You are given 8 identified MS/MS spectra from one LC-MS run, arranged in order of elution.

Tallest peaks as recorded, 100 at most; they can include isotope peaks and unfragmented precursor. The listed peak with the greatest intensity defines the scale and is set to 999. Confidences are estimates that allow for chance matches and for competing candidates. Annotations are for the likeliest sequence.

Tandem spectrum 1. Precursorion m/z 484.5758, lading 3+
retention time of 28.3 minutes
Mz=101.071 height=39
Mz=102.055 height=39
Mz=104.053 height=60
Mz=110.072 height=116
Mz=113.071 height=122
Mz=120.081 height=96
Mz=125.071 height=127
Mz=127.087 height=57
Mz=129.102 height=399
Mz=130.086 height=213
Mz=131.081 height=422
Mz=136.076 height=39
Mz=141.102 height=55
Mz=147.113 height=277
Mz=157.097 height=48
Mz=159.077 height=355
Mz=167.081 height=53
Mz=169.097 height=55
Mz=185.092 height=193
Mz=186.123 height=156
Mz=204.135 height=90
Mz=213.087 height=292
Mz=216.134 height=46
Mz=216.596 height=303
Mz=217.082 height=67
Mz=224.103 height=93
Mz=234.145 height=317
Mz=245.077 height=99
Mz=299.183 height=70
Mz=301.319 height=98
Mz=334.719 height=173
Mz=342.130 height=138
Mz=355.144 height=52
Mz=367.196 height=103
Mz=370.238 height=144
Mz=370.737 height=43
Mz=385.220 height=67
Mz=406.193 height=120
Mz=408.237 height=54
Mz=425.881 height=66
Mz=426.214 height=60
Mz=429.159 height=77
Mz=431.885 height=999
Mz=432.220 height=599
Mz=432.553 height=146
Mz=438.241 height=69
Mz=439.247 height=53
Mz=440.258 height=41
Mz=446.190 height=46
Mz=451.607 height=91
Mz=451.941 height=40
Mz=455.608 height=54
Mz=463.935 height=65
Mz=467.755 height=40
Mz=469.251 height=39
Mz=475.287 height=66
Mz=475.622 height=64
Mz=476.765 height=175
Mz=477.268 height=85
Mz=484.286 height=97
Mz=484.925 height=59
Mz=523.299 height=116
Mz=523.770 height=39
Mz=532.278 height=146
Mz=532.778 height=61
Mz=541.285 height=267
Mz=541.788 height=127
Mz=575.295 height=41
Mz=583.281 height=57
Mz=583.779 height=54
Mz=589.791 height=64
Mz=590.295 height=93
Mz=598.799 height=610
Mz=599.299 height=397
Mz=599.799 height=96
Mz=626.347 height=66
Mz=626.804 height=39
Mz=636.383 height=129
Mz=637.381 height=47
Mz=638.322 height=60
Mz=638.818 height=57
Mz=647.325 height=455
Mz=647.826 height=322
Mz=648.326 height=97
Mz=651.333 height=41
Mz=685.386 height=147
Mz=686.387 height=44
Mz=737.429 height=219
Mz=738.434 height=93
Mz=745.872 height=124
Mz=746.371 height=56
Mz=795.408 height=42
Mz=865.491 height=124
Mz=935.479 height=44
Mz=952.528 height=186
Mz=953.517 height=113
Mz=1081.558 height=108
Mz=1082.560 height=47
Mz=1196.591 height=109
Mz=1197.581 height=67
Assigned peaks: 147.11 [y1+ +K], 204.14 [y2+ +G], 367.20 [y3+ +Y], 523.30 [y4+ +R], 636.38 [y5+ +L], 737.43 [y6+ +T], 865.49 [y7+ +Q], 952.53 [y8+ +S], 476.77 [y8++], 1081.56 [y9+ +E], 541.29 [y9++], 1196.59 [y10+ +D], 598.80 [y10++], 647.33 [y11++ +P], 431.89 [y11+++], 159.08 [b2+ +AS], 129.10 [y1-H2O+], 130.09 [y1-NH3+], 186.12 [y2-H2O+], 467.76 [y8-H2O++], 532.28 [y9-H2O++], 589.79 [y10-H2O++], 638.32 [y11-H2O++], 131.08 [a2+], 342.13 [int PDE], 429.16 [int SPDE], 446.19 [int ESQT], 101.07 [immonium Q], 102.06 [immonium E], 136.08 [immonium Y], 432.22 [y11+++ isotope], 432.55 [y11+++ 2nd isotope], 477.27 [y8++ isotope], 532.78 [y9-H2O++ isotope], 541.79 [y9++ isotope], 590.30 [y10-H2O++ isotope], 599.30 [y10++ isotope], 599.80 [y10++ 2nd isotope], 638.82 [y11-H2O++ isotope], 647.83 [y11++ isotope], 648.33 [y11++ 2nd isotope], 738.43 [y6+ isotope], 1082.56 [y9+ isotope]
Assignment: ASPDESQTLRYGK
Confidence: 0.99
Alternative assignments: -
Precursor error: +0.2 ppm; Matched intensity: 63%

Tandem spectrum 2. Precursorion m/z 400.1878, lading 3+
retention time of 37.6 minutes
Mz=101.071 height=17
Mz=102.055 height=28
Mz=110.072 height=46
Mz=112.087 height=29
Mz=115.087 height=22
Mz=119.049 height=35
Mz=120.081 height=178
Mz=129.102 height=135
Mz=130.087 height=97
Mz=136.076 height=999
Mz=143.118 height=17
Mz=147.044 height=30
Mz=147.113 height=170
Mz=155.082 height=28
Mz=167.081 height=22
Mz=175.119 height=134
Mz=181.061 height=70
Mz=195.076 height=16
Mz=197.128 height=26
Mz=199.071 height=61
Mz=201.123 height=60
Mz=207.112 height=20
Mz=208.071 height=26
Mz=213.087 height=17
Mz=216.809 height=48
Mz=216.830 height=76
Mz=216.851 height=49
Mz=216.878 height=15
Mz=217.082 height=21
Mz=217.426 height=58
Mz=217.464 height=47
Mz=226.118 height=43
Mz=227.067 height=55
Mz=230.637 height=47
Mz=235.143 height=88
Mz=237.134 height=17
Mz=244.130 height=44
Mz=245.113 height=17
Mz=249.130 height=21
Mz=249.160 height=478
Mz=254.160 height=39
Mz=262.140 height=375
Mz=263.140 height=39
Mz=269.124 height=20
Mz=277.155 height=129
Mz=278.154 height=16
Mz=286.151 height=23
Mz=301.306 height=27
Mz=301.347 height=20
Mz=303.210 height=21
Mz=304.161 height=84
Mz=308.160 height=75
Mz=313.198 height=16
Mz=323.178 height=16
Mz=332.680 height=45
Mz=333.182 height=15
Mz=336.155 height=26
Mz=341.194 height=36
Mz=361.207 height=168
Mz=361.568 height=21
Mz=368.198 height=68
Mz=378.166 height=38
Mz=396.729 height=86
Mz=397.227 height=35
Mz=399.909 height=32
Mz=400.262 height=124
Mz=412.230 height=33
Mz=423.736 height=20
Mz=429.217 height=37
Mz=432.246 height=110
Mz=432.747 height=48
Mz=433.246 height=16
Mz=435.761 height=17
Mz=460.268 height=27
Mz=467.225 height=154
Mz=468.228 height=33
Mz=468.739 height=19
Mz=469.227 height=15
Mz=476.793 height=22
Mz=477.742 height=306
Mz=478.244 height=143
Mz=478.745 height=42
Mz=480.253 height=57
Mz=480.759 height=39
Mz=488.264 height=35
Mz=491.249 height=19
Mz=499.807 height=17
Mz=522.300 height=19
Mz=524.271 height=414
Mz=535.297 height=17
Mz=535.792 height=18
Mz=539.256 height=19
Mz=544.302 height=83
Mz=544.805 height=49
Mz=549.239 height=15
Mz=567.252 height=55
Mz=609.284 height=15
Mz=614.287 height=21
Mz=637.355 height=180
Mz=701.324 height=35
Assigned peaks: 175.12 [y1+ +R], 304.16 [y2+ +E], 467.23 [y3+ +Y], 614.29 [y4+ +F], 701.32 [y5+ +S], 429.22 [y6++ +R], 477.74 [y7++ +P], 286.15 [y2-H2O+], 468.74 [y7-H2O++], 227.07 [b2-H2O+], 567.25 [b5-H2O+], 102.06 [a1+], 217.08 [a2+], 341.19 [int PRS], 488.26 [int PRSF], 112.09 [immonium R-NH3], 120.08 [immonium F], 136.08 [immonium Y], 468.23 [y3+ isotope], 469.23 [y3+ 2nd isotope], 478.24 [y7++ isotope], 478.75 [y7++ 2nd isotope]
Assignment: EDPRSFYER
Confidence: 0.99
Alternative assignments: -
Precursor error: +0.1 ppm; Matched intensity: 35%

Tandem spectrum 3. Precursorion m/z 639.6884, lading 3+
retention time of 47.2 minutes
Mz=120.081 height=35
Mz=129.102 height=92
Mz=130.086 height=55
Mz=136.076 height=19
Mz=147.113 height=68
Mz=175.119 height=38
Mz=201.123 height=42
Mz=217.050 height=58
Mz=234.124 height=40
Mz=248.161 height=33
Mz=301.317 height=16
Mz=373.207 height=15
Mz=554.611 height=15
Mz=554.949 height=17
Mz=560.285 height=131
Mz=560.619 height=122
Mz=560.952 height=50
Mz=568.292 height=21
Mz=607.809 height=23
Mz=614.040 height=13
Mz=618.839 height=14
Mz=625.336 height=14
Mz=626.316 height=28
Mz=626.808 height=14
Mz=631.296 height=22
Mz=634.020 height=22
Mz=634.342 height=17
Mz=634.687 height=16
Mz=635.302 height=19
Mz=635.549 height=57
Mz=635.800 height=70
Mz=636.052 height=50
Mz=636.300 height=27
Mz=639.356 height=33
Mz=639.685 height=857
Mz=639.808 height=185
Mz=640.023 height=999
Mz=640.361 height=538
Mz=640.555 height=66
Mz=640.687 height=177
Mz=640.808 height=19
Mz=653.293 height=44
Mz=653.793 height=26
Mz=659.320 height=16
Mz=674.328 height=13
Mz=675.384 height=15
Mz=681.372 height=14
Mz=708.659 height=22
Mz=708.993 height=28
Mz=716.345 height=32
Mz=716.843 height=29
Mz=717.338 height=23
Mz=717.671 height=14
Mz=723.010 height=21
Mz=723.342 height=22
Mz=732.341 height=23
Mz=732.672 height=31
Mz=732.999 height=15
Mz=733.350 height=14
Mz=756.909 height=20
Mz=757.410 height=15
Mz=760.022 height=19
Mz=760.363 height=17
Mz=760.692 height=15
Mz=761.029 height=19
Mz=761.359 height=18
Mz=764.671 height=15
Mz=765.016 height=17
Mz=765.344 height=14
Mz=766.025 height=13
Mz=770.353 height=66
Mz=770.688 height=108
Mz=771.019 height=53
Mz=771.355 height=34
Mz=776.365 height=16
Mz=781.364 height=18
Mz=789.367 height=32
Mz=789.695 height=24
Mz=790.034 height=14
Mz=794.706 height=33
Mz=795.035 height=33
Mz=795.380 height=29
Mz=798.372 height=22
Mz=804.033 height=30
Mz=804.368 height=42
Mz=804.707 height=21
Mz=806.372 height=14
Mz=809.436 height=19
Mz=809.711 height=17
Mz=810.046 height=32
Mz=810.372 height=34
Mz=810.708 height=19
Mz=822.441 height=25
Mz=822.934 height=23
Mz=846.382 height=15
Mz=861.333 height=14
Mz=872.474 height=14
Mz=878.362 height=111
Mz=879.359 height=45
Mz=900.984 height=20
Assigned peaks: 175.12 [y1+ +R], 568.29 [y4+ +YMV], 681.37 [y5+ +L], 809.44 [y6+ +Q], 618.84 [b12++], 675.38 [b13++ +L], 756.91 [b14++ +Y], 822.44 [b15++ +M], 900.98 [y16-NH3++], 634.02 [precursor-NH3+++], 639.69 [precursor+++], 136.08 [immonium Y], 640.02 [precursor+++ isotope], 640.36 [precursor+++ 2nd isotope], 757.41 [b14++ isotope]
Assignment: VPRRAVGPSSTQLYMVR
Confidence: 0.90
Alternative assignments: -
Precursor error: +1.0 ppm; Matched intensity: 46%

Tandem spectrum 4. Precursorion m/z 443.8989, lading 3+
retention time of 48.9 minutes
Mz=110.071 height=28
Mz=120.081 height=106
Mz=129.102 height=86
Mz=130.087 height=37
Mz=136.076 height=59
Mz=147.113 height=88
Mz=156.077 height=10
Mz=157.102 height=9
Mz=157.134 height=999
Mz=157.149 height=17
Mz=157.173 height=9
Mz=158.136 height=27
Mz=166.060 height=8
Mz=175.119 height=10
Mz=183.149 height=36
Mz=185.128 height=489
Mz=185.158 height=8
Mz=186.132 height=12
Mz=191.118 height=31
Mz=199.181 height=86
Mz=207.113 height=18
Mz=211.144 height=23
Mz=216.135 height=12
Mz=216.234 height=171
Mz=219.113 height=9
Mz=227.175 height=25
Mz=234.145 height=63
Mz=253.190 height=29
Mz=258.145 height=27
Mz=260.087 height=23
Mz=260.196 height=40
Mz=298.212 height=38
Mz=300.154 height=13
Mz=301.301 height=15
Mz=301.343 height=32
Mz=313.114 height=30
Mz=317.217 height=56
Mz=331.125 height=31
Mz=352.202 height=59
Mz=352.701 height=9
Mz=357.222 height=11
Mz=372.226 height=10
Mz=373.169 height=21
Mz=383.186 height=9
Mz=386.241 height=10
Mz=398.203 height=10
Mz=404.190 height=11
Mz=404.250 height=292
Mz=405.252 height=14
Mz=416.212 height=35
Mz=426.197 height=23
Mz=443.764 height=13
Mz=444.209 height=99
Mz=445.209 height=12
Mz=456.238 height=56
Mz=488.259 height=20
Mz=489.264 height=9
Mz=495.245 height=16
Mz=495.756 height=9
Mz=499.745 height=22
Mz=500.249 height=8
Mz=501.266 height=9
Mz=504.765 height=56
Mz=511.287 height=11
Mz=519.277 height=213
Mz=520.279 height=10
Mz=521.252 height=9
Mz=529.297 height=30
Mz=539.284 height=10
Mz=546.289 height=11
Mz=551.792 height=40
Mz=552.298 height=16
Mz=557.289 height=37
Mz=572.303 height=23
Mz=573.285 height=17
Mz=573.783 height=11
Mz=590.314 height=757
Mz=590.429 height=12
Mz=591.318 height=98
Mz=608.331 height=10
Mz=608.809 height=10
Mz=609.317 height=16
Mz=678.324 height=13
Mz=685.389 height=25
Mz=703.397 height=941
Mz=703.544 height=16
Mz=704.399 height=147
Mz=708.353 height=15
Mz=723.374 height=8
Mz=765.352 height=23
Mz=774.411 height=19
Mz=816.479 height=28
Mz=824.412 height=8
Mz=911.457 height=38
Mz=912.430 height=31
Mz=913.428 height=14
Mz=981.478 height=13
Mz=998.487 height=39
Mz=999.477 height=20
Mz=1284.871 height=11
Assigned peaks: 147.11 [y1+ +K], 234.15 [y2+ +S], 723.37 [y6+], 824.41 [y7+ +T], 911.46 [y8+ +S], 456.24 [y8++], 998.49 [y9+ +S], 499.75 [y9++], 573.29 [y10++ +F], 608.81 [y11++ +A], 185.13 [b2+ +LA], 129.10 [y1-H2O+], 130.09 [y1-NH3+], 216.14 [y2-H2O+], 981.48 [y9-NH3+], 157.13 [a2+], 120.08 [immonium F], 158.14 [a2+ isotope], 186.13 [b2+ isotope], 500.25 [y9++ isotope], 573.78 [y10++ isotope]
Assignment: LAFSSTARFDSK
Confidence: 0.99
Alternative assignments: -
Precursor error: +1.8 ppm; Matched intensity: 34%
Likely also present: ALIADSGLK, charge 2, m/z 444.26; its peaks: 260.20 [y2+], 298.21 [b3+], 317.22 [y3+], 404.25 [y4+], 519.28 [y5+], 590.31 [y6+], 703.40 [y7+], 816.48 [y8+]

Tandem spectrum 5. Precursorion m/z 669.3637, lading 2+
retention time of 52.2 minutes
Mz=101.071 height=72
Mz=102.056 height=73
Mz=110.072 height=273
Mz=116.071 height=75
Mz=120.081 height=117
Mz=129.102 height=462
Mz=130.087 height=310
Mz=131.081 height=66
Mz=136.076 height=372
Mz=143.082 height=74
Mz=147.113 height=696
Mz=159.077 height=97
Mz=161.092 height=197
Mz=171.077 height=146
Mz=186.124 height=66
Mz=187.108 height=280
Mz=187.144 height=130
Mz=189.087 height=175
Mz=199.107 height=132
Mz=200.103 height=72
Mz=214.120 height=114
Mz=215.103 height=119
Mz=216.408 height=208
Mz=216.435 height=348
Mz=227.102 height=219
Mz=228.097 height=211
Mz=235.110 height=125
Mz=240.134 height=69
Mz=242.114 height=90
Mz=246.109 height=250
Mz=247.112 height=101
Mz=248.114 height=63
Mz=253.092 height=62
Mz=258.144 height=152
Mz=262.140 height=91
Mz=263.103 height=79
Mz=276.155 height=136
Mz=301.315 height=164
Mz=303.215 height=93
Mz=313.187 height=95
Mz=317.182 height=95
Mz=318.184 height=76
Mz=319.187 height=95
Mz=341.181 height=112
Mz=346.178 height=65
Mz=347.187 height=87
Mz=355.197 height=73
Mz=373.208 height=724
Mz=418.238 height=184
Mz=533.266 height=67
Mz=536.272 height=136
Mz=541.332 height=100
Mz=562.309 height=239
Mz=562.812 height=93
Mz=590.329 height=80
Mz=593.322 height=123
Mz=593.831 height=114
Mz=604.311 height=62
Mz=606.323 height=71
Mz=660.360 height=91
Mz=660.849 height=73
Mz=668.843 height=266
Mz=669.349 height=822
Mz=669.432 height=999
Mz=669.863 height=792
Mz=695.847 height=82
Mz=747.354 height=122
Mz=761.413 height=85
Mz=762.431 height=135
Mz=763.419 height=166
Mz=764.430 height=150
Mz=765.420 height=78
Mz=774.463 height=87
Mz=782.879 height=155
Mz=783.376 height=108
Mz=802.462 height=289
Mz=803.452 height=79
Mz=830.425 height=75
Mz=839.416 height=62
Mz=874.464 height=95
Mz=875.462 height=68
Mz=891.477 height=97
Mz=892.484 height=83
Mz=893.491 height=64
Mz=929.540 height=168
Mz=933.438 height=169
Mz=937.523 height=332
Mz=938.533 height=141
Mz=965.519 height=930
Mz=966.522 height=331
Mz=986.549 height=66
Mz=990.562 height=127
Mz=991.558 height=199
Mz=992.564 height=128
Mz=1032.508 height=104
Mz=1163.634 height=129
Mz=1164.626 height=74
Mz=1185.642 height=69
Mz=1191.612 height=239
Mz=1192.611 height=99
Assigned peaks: 147.11 [y1+ +K], 276.16 [y2+ +E], 373.21 [y3+ +P], 536.27 [y4+ +Y], 590.33 [y10++], 159.08 [b2+ +AS], 802.46 [b8+], 965.52 [b9+ +Y], 1191.61 [b11+ +PE], 129.10 [y1-H2O+], 130.09 [y1-NH3+], 258.14 [y2-H2O+], 355.20 [y3-H2O+], 131.08 [a2+], 774.46 [a8+], 937.52 [a9+], 660.36 [precursor-H2O++], 660.85 [precursor-NH3++], 102.06 [immonium E], 120.08 [immonium F], 136.08 [immonium Y], 938.53 [a9+ isotope], 966.52 [b9+ isotope], 1192.61 [b11+ isotope]
Assignment: ASFLRAGVYPEK
Confidence: 0.90
Alternative assignments: -
Precursor error: -0.8 ppm; Matched intensity: 34%

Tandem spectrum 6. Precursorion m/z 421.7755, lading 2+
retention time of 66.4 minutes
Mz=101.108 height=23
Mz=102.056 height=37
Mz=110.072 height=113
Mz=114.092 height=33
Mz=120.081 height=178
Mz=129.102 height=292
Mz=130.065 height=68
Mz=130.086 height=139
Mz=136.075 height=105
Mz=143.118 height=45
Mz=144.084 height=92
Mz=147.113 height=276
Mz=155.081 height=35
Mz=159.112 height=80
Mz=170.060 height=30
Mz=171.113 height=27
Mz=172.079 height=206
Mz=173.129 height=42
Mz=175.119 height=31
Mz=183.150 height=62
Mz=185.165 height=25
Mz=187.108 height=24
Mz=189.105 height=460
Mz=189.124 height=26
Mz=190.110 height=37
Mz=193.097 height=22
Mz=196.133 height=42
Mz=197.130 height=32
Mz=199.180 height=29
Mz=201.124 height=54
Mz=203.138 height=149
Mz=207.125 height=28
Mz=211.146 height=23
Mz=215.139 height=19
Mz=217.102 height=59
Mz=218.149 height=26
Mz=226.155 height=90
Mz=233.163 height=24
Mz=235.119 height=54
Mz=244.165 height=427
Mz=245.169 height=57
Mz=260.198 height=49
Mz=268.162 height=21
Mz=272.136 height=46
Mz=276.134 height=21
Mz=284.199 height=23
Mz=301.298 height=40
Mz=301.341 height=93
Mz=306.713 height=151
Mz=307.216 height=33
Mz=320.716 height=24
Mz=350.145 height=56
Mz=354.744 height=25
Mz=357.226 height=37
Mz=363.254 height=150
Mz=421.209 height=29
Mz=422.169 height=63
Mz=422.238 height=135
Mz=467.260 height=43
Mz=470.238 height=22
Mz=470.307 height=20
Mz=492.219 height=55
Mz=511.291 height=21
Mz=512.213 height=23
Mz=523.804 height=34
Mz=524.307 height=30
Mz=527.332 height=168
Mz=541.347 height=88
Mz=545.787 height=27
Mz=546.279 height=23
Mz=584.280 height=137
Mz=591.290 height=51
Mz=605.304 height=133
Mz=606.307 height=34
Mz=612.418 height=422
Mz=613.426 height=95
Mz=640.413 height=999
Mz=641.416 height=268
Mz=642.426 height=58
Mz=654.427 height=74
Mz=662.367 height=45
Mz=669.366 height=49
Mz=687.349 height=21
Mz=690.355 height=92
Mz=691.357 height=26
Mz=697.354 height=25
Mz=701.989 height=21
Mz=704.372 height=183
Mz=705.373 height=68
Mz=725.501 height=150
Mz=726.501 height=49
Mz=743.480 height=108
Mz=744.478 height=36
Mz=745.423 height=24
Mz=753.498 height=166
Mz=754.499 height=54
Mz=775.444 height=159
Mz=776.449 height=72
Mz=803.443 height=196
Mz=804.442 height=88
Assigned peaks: 203.14 [y2+ +LA], 743.48 [y7+], 201.12 [b2+ +VT], 357.23 [b3+ +R], 470.31 [b4+ +L], 527.33 [b5+ +G], 640.41 [b6+ +L], 320.72 [b6++], 753.50 [b7+ +L], 173.13 [a2+], 612.42 [a6+], 725.50 [a7+], 284.20 [int LGL], 613.43 [a6+ isotope], 641.42 [b6+ isotope], 726.50 [a7+ isotope], 744.48 [y7+ isotope], 754.50 [b7+ isotope]
Assignment: VTRLGLLA
Confidence: 0.99
Alternative assignments: -
Precursor error: -2.5 ppm; Matched intensity: 32%

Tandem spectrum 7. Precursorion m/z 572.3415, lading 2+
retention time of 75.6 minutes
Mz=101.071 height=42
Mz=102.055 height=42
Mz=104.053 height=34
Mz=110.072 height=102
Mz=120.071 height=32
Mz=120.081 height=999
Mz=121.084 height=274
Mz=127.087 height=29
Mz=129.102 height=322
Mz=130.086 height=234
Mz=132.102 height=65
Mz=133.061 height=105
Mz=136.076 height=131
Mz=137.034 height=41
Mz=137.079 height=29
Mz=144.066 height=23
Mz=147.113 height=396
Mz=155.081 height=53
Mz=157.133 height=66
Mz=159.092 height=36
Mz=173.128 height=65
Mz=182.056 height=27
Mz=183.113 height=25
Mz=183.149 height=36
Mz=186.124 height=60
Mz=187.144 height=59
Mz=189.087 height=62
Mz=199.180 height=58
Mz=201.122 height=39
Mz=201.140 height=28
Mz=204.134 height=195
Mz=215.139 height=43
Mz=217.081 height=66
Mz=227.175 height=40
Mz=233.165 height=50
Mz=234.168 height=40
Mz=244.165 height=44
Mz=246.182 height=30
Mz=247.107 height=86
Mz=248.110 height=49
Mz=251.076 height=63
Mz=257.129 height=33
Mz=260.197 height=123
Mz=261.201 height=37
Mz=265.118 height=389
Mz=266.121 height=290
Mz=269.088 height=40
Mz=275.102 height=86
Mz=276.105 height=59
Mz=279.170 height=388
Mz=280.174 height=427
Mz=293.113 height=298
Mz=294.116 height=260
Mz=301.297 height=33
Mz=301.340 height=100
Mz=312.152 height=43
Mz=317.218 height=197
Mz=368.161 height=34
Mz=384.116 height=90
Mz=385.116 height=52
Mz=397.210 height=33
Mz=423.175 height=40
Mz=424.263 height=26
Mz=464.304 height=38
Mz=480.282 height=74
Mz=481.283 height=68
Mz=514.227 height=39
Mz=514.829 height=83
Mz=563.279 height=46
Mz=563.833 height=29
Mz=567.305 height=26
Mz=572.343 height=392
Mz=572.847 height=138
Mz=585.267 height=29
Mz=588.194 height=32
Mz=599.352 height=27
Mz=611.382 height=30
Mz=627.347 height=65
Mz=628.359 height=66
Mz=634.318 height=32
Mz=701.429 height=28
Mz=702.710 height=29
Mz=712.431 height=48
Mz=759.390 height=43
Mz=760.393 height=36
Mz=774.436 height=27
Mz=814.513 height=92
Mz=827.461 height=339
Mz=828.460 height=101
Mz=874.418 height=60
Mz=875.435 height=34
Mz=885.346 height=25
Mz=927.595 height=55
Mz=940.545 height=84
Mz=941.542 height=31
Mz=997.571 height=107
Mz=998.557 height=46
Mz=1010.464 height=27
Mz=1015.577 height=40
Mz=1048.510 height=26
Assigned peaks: 147.11 [y1+ +K], 204.13 [y2+ +G], 317.22 [y3+ +L], 701.43 [y6+ +RID], 814.51 [y7+ +L], 927.60 [y8+ +L], 464.30 [y8++], 514.83 [y9++ +T], 217.08 [b2+ +DT], 599.35 [b5+ +LLR], 712.43 [b6+ +I], 827.46 [b7+ +D], 940.55 [b8+ +L], 997.57 [b9+ +G], 129.10 [y1-H2O+], 130.09 [y1-NH3+], 186.12 [y2-H2O+], 312.15 [b3-H2O+], 189.09 [a2+], 563.83 [precursor-NH3++], 572.34 [precursor++], 572.85 [precursor++ isotope], 828.46 [b7+ isotope], 941.54 [b8+ isotope]
Assignment: DTLLRIDLGK
Confidence: 0.99
Alternative assignments: -
Precursor error: +2.2 ppm; Matched intensity: 32%

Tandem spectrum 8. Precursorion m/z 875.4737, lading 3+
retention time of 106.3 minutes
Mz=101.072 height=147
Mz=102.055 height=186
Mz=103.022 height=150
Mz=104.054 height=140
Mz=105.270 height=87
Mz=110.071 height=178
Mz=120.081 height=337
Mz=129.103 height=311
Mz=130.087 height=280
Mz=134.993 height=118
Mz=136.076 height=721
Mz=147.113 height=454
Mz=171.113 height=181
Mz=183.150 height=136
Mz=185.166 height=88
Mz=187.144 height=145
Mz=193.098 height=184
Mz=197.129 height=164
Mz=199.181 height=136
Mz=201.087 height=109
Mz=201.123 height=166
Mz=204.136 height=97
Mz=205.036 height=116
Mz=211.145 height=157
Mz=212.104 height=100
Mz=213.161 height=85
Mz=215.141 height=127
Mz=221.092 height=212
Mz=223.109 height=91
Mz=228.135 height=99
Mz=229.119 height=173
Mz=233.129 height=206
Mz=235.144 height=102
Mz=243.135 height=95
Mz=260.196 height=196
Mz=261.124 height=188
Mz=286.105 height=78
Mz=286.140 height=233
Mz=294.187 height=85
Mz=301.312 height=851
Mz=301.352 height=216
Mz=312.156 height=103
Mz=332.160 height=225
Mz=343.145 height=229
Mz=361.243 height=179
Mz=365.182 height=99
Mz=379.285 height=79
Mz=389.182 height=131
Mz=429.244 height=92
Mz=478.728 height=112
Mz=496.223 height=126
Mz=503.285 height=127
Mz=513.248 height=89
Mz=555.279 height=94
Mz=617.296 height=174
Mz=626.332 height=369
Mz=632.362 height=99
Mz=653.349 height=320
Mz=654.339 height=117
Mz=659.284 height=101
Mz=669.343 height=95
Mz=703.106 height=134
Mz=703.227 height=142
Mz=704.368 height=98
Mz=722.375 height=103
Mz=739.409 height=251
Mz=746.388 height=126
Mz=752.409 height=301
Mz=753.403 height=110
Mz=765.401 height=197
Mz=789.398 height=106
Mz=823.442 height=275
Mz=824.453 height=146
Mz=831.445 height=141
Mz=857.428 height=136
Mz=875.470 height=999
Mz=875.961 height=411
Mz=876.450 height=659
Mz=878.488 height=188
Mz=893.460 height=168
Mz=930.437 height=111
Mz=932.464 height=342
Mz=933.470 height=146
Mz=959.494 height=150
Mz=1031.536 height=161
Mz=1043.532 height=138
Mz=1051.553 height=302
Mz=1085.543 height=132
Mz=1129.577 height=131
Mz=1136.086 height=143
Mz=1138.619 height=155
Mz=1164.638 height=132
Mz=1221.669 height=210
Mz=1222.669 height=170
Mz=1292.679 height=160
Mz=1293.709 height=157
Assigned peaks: 147.11 [y1+ +K], 260.20 [y2+ +L], 361.24 [y3+ +T], 653.35 [y5+ +YE], 752.41 [y6+ +V], 823.44 [y7+ +A], 1051.55 [y9+ +DL], 1164.64 [y10+ +I], 1221.67 [y11+ +G], 221.09 [b2+ +GY], 789.40 [b7+], 959.49 [b9+ +GI], 129.10 [y1-H2O+], 130.09 [y1-NH3+], 659.28 [b6-NH3+], 193.10 [a2+], 875.47 [precursor+++], 286.14 [int GID], 332.16 [int PYA], 343.15 [int PNM], 389.18 [int PYAG], 513.25 [int PNMLG], 626.33 [int PNMLGI], 102.06 [immonium E], 104.05 [immonium M], 136.08 [immonium Y], 1222.67 [y11+ isotope]
Assignment: GYIPNMLGIIPYAGIDLAVYETLK
Confidence: 0.99
Alternative assignments: -
Precursor error: +0.8 ppm; Matched intensity: 39%

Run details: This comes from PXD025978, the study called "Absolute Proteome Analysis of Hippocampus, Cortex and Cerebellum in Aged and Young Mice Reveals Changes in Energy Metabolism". Material from Mus musculus was analysed. Label-free total protein approach proteomics comparing young (1 month) and aged (22 month) mouse brains. Hippocampus, frontal cortex and cerebellum from five animals per age group were analysed to assess age-related changes in energy metabolism and neurotransmission proteins. The peptides come from proteins digested with trypsin. Setup: Q Exactive HF, HCD.